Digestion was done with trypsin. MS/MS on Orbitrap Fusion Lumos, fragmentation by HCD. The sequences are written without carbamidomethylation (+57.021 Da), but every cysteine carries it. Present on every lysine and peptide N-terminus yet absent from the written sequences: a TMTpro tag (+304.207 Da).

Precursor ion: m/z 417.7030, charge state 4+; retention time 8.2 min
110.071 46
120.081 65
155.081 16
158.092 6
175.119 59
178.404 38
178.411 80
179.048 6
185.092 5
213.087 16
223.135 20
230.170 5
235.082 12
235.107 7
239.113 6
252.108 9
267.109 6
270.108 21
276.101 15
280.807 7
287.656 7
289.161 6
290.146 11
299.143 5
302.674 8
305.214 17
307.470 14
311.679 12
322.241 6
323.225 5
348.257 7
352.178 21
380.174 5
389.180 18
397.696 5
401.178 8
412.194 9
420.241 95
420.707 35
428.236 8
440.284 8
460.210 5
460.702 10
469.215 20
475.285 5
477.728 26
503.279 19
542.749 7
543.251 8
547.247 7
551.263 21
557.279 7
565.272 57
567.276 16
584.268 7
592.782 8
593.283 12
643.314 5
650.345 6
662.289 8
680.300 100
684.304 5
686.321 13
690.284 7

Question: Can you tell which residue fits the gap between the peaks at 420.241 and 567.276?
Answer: Delta = 147.035; match: methionine (M) with oxidation (residue mass 147.035).

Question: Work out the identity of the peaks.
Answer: 175.119 [y1 +R] | 223.135 [y3++ +NR] | 287.656 [y4++ +E] | 352.178 [y5++ +E] | 420.707 [y6++ +H] | 280.807 [y6+++] | 477.728 [y7++ +N] | 551.263 [y8++ +F] | 420.241 [b1 +D] | 567.276 [b2 +M[+15.9949]] | 158.092 [y1-NH3] | 428.236 [y3-NH3] | 557.279 [y4-NH3] | 686.321 [y5-NH3] | 412.194 [y6-NH3++] | 469.215 [y7-NH3++] | 542.749 [y8-NH3++] | 503.279 [b2-CH4SO] | 650.345 [b3-CH4SO] | 239.113 [int HE-CO] | 252.108 [int NH] | 267.109 [int HE] | 110.071 [imm H] | 120.081 [imm F] | 305.214 [intact tag] | 543.251 [y8-NH3++ isotope]

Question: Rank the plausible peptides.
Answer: DM[+15.9949]FNHEENRR (secure, 99%)

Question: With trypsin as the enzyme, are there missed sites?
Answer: The missed-cleavage count is 1, with no cut after R9.